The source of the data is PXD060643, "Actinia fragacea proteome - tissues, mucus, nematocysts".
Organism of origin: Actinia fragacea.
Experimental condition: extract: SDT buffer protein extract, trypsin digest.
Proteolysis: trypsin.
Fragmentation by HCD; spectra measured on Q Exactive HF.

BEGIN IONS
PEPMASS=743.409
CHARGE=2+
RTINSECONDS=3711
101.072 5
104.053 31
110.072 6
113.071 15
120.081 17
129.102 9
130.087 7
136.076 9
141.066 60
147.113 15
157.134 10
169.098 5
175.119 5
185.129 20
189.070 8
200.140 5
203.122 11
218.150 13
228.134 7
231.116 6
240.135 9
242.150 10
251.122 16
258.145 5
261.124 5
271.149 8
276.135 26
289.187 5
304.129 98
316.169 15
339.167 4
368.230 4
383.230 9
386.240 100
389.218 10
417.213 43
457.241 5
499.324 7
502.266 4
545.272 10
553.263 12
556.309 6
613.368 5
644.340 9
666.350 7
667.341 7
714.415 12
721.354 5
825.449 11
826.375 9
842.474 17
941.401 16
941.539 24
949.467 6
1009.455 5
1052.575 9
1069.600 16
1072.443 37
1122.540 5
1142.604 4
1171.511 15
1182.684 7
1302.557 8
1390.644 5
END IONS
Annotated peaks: 147.113 (y1 +K); 218.150 (y2 +A); 289.187 (y3 +A); 386.240 (y4 +P); 499.324 (y5 +I); 613.368 (y6 +N); 714.415 (y7 +T); 842.474 (y8 +Q); 941.539 (y9 +V); 1069.600 (y10 +Q); 1182.684 (y11 +L); 141.066 (b1 +(carb)-P); 304.129 (b2 +Y); 417.213 (b3 +L); 545.272 (b4 +Q); 644.340 (b5 +V); 129.102 (y1-H2O); 130.087 (y1-NH3); 200.140 (y2-H2O); 368.230 (y4-H2O); 825.449 (y8-NH3); 1052.575 (y10-NH3); 113.071 (a1); 276.135 (a2); 389.218 (a3); 169.098 (internal PA); 228.134 (internal QV); 240.135 (internal PAA); 242.150 (internal LQ); 457.241 (internal QVQT); 101.072 (imm Q); 136.076 (imm Y)
Likeliest peptide: (carb)-PYLQVQTNIPAAK [0.90]
Molecular formula: C67H108N18O20 | Calculated monoisotopic mass: 1484.7987 Da | Matched intensity: 64% | Bonds covered: 12 of 12 | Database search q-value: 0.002 | Precursor neutral mass: 1484.803 Da | Stretches of unproven order: none